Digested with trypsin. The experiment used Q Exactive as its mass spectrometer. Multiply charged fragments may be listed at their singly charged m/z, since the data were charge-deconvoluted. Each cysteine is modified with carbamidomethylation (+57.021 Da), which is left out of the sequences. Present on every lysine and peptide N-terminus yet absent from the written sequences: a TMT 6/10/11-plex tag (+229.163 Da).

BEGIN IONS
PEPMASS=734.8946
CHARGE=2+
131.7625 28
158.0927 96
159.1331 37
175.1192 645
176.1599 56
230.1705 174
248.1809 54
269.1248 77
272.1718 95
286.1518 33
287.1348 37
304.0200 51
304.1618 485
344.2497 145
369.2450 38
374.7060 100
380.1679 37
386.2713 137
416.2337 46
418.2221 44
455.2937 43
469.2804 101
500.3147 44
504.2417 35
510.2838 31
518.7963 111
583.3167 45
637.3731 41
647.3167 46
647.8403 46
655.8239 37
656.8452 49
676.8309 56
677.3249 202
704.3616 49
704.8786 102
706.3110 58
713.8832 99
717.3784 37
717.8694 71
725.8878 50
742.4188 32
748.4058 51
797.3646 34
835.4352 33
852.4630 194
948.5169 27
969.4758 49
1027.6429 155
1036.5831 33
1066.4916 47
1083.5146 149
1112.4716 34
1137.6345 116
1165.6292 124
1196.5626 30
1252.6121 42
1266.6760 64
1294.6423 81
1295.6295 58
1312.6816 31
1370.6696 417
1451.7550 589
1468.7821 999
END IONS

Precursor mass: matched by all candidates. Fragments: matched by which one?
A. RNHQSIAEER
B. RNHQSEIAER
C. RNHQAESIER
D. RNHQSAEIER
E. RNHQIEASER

A, sequence RNHQSIAEER. Matched b and y ion counts: 15 for A, 12 for B, 11 for C, 12 for D and 11 for E.

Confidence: 99%
Assignments: y_1 +R at 175.1192, y_2 +E at 304.1618, y_4 +AE at 504.2417, y_6 +SI at 704.3616, y_8 +HQ at 969.4758, y_9 +N at 1083.5146, b_1 +R at 386.2713, b_2 +N at 500.3147, b_3 +H at 637.3731, b_5 +QS at 852.4630, b_7 +IA at 1036.5831, b_7^2 at 518.7963, b_8 +E at 1165.6292, b_8^2 at 583.3167, b_9^2 +E at 647.8403, y_1-NH3 at 158.0927, y_2-H2O at 286.1518, y_2-NH3 at 287.1348, y_9-NH3 at 1066.4916, b_4-NH3 at 748.4058, b_5-NH3 at 835.4352, b_5-NH3^2 at 418.2221, b_6-NH3 at 948.5169, b_7-NH3^2 at 510.2838, a_8 at 1137.6345, precursor-H2O^2 at 725.8878, precursor at 1468.7821, int(NHQ) at 380.1679, tag ion at 230.1705